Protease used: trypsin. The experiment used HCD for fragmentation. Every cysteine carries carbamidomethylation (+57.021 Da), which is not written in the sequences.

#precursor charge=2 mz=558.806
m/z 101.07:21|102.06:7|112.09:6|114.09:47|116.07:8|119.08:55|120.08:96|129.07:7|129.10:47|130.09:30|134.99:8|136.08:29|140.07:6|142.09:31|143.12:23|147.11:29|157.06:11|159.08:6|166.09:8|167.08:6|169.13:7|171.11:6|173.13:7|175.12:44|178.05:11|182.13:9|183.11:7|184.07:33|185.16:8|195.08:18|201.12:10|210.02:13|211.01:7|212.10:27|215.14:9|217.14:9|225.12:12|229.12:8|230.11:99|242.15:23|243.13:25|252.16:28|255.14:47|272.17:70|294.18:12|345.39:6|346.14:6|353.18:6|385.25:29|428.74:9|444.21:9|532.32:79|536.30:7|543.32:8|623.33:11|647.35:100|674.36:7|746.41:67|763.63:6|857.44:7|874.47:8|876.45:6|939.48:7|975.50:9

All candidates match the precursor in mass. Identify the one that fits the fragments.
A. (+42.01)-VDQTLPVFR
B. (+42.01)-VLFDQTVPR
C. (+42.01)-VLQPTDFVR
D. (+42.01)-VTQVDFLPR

Best fit: D
Match counts for b and y ions: 2 for A, 3 for B, 2 for C and 9 for D.

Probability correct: 99%
Interpreted peaks:
ion	m/z
y1 +R	175.12
y2 +P	272.17
y3 +L	385.25
y4 +F	532.32
y5 +D	647.35
y6 +V	746.41
y7 +Q	874.47
b1 +(+42.01)-V	142.09
b2 +T	243.13
y2-NH3	255.14
y7-H2O++	428.74
b2-H2O	225.12
b3-H2O	353.18
a1	114.09
a2	215.14
internal-TQ-H2O	212.10
internal-TQ	230.11
internal-TQVD	444.21
imm Q	101.07
imm R-NH3	112.09
imm F	120.08